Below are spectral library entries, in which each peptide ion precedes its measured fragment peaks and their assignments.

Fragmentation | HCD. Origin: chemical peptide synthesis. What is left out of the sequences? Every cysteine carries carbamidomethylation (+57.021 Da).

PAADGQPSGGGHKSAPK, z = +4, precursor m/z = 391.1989
- 110.071, 19 (immonium H)
- 129.102, 17 (y1-H2O)
- 147.397, 14
- 147.403, 20
- 147.410, 24
- 147.431, 34
- 147.438, 22
- 147.444, 18
- 149.024, 14
- 157.097, 15
- 169.097, 27 (b2)
- 187.026, 14
- 226.155, 17 (y2-H2O)
- 240.134, 22 (b3)
- 244.165, 31 (y2)
- 269.967, 15
- 309.156, 14
- 312.916, 16
- 313.840, 27
- 341.517, 73 (y11+++)
- 355.161, 23 (b4)
- 365.497, 14
- 412.184, 18 (b5)
- 419.730, 59 (y9++)
- 429.209, 77
- 438.719, 15
- 454.484, 16
- 463.247, 62 (y10++)
- 488.248, 17
- 502.767, 16 (y11-H2O++)
- 511.773, 100 (y11++)
- 522.237, 20
- 523.214, 17 (b6-NH3)
- 540.239, 17 (b6)
- 584.290, 14
- 688.667, 14
- 883.278, 14
- 934.255, 15
- 976.730, 15
- 1506.023, 14
Estimated probability: 0.99

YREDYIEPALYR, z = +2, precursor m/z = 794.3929
- 136.076, 7 (immonium Y)
- 175.119, 30 (y1)
- 198.656, 5
- 303.145, 17 (b2-NH3)
- 320.171, 12 (b2)
- 321.155, 10 (y2-NH3)
- 338.181, 7 (y2)
- 359.567, 10
- 449.215, 8 (b3)
- 467.225, 5
- 547.215, 5 (b4-NH3)
- 564.241, 100 (b4)
- 602.326, 8 (y5-NH3)
- 619.356, 86 (y5)
- 673.836, 13
- 710.276, 5 (b5-NH3)
- 727.308, 5 (b5)
- 740.867, 17
- 743.318, 5
- 748.400, 14 (y6)
- 765.317, 5
- 771.899, 5
- 772.809, 4
- 773.382, 9
- 776.874, 16
- 785.389, 24 (precursor-H2O++)
- 785.885, 47 (precursor-NH3++)
- 788.080, 7
- 800.688, 4
- 800.785, 7
- 840.396, 6 (b6)
- 861.481, 10 (y7)
- 941.434, 4 (a7)
- 969.431, 65 (b7)
- 1024.545, 65 (y8)
- 1137.524, 6 (b9)
- 1139.576, 8 (y9)
- 1250.612, 11 (b10)
- 1268.611, 18 (y10)
- 1413.674, 14 (b11)
Estimated probability: 0.99

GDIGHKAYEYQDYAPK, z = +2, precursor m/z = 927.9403
- 129.102, 6 (y1-H2O)
- 195.088, 5 (internal GH)
- 226.155, 10 (y2-H2O)
- 244.166, 77 (y2)
- 266.161, 5 (internal HK)
- 315.202, 15 (y3)
- 452.225, 12 (a5)
- 478.266, 26 (y4)
- 480.220, 21 (b5)
- 593.293, 4 (y5)
- 608.315, 24 (b6)
- 679.351, 15 (b7)
- 689.306, 8 (b12++)
- 756.863, 14 (y12++)
- 785.368, 9 (y13++)
- 785.870, 13 (y13++ isotope)
- 806.360, 14 (b14++)
- 841.913, 82 (y14++)
- 842.413, 100 (b8)
- 874.428, 12
- 874.914, 8
- 884.420, 9 (y7)
- 885.408, 4
- 895.924, 6
- 896.400, 6
- 905.933, 5
- 906.435, 9
- 910.427, 12
- 918.928, 32 (precursor-H2O++)
- 919.434, 41 (precursor-H2O++ isotope)
- 971.450, 6 (b9)
- 1013.450, 6 (y8)
- 1134.502, 5
- 1176.513, 19 (y9)
- 1247.558, 28 (y10)
- 1375.645, 16 (y11)
- 1376.678, 11
- 1377.615, 21 (b12)
- 1540.669, 10 (b13)
- 1611.708, 35 (b14)
Estimated probability: 0.99

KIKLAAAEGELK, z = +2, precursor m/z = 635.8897
- 129.102, 83 (y1-H2O)
- 136.076, 20
- 147.113, 21 (y1)
- 242.185, 36 (b2)
- 260.197, 47 (y2)
- 359.206, 17
- 370.281, 28 (b3)
- 446.264, 22 (y4)
- 483.368, 24 (b4)
- 515.301, 80 (y10++)
- 543.271, 15
- 548.284, 20
- 554.406, 28 (b5)
- 562.842, 17 (b11++)
- 571.844, 74 (y11++)
- 581.807, 20
- 608.266, 53
- 617.289, 35
- 617.771, 31
- 626.290, 76
- 626.779, 53
- 626.903, 47
- 627.389, 100
- 627.869, 68
- 717.373, 37 (y7)
- 757.422, 29
- 758.419, 59
- 762.361, 22
- 763.356, 34
- 788.415, 53 (y8)
- 838.379, 22
- 844.466, 15
- 845.465, 16
- 901.498, 70 (y9)
- 932.480, 27
- 939.448, 22
- 1011.580, 43 (b10)
- 1029.588, 64 (y10)
- 1124.685, 17 (b11)
- 1142.675, 27 (y11)
Estimated probability: 0.99